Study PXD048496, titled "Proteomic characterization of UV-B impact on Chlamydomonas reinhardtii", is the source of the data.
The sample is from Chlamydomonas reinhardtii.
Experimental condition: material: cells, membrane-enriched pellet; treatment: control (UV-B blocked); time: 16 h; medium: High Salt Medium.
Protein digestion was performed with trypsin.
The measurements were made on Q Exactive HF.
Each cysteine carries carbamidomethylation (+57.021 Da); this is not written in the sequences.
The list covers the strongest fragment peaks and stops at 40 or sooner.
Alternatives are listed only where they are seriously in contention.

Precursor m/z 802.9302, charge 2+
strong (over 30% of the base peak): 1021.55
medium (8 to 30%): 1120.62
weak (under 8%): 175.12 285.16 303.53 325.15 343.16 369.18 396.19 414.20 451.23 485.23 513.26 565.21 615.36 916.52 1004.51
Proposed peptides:
1. EAAAAAVPAGPQPLWR: 90%
Modified residues: none; Chemical formula: C73H113N21O20; Calculated monoisotopic mass: 1603.8471 Da; Bond coverage: 5 of 15; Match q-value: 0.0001; Protein: Uncharacterized protein (CHLRE_11g469150v5, A8JC54); Position in protein: 206-221; Organism: Chlamydomonas reinhardtii; Measured neutral mass: 1603.846 Da; Residues whose order the peaks leave open: E1-A4, P8-W15
Ions assigned:
175.12: y1
285.16: AAAA internal
325.15: b4-H2O
343.16: b4
396.19: b5-H2O
414.20: b5
485.23: b6
1004.51: y9-NH3
1021.55: y9
1120.62: y10